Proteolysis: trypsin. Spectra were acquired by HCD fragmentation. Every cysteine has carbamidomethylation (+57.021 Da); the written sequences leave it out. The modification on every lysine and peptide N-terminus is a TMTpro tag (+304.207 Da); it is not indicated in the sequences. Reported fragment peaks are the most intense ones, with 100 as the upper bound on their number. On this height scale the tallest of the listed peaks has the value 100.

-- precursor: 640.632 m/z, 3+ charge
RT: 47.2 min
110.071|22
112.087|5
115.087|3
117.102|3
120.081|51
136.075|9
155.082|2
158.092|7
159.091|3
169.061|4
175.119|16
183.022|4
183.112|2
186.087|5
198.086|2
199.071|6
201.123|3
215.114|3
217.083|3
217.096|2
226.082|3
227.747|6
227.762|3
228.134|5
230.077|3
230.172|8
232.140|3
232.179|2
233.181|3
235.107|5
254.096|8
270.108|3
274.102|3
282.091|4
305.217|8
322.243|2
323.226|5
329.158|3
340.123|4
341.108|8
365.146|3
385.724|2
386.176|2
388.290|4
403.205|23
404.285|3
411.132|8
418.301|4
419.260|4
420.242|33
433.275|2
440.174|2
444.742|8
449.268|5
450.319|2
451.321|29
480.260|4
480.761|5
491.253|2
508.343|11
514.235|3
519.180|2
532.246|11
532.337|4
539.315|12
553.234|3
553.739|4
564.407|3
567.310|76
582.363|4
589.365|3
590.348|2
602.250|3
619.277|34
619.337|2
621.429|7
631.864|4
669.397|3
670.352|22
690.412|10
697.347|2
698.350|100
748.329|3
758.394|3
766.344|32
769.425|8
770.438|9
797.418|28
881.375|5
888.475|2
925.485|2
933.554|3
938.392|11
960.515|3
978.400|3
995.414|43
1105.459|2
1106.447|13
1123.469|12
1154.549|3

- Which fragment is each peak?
  112.087 -> R-NH3 immonium; 120.081 -> F immonium; 158.092 -> y1-NH3; 175.119 -> y1; 186.087 -> internal-QG; 199.071 -> internal-SE-H2O; 215.114 -> y2-NH3; 217.083 -> internal-SE; 217.096 -> internal-FS-H2O; 228.134 -> internal-VQ; 230.077 -> internal-GGD; 232.140 -> y2; 235.107 -> internal-FS; 274.102 -> internal-SEG; 329.158 -> y3-NH3; 386.176 -> y4-NH3; 403.205 -> y4; 420.242 -> b1; 514.235 -> y5-H2O; 532.246 -> y5; 539.315 -> a2; 553.234 -> y11-H2O²⁺; 553.739 -> y11-H2O²⁺ 13C; 567.310 -> b2; 602.250 -> y6-NH3; 619.277 -> y6; 670.352 -> a3; 698.350 -> b3; 748.329 -> y7-H2O; 766.344 -> y7; 769.425 -> a4; 797.418 -> b4; 881.375 -> y8; 925.485 -> b5; 938.392 -> y9; 978.400 -> y10-NH3; 995.414 -> y10; 1105.459 -> y11-H2O; 1106.447 -> y11-NH3; 1123.469 -> y11; 1154.549 -> b8

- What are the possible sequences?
  DFMVQGGDFSEGNGR (prob. 0.99)

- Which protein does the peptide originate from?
  Peptidyl-prolyl cis-trans isomerase G (PPIG, Q13427), residues 71 to 85.